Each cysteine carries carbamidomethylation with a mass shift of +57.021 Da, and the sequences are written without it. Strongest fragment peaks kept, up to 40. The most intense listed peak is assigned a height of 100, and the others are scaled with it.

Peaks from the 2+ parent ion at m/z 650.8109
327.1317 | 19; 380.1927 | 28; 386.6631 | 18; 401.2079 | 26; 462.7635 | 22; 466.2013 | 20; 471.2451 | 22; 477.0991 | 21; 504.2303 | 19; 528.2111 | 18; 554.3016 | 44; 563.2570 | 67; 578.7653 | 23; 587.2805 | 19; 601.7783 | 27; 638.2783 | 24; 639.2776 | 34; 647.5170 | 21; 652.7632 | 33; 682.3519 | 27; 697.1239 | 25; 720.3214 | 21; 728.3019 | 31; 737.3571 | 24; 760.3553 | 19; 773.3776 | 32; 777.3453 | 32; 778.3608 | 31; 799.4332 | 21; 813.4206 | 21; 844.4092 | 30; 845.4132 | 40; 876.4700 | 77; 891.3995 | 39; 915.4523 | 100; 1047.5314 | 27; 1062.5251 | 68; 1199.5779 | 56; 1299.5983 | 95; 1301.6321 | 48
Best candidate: THFAASVADPER (confidence 90%)
Molecular formula: C56H85N17O19
Matched intensity: 24%
Cleavages seen: 7 of 11
Protein: Acyl-CoA synthetase short-chain family member 3, mitochondrial (Acss3, Q14DH7)
Location: 59-70
Protein's organism: Mus musculus
Residues whose order the peaks leave open: S6-V7, A8-D9, P10-R12
Interpreted peaks:
ion	m/z
y3	401.21
y5	587.28
y7	773.38
y8	844.41
y9	915.45
y10	1062.53
y11	1199.58

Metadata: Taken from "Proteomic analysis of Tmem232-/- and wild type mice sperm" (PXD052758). The material is from Mus musculus. Conditions of this sample: material: sperm from caudal epididymis; time: 8 weeks old; multiplexed genotypes: Tmem232 knockout and wild type. Enzymatic digestion was performed using trypsin. The spectra were recorded on timsTOF Pro. These are deconvoluted peaks, so an ion of higher charge, the precursor included, can appear at its 1+ m/z.